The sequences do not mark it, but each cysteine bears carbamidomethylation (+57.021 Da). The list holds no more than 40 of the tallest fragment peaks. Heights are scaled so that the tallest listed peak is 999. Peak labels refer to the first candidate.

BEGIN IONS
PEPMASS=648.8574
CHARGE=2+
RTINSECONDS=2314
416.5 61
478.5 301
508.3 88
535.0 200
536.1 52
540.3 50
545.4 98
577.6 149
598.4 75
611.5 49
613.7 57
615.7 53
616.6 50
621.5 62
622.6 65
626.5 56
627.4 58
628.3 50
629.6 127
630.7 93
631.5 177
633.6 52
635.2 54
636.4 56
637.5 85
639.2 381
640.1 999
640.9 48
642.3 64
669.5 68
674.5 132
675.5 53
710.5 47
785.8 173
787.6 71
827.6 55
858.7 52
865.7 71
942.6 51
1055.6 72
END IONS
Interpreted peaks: 598.4 y6, 669.5 y7 +A, 827.6 y9 +SA, 942.6 y10 +D, 1055.6 y11 +L, 540.3 b5-NH3, 611.5 b6-NH3, 640.1 parent-H2O 2+
Suggested sequence: QILDSAASLTGSK[Label:13C(6)]
Posterior probability: 0.70

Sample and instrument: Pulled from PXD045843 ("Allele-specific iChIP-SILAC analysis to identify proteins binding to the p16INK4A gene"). Origin (species): Homo sapiens. Conditions of this sample: strain: HCT116; material: cells; treatment: anti-FLAG immunoprecipitation (iChIP of p16INK4A locus). Digest: trypsin. Instrument = LTQ Orbitrap Velos; fragmentation = CID. Fragment tolerance: 0.5 m/z.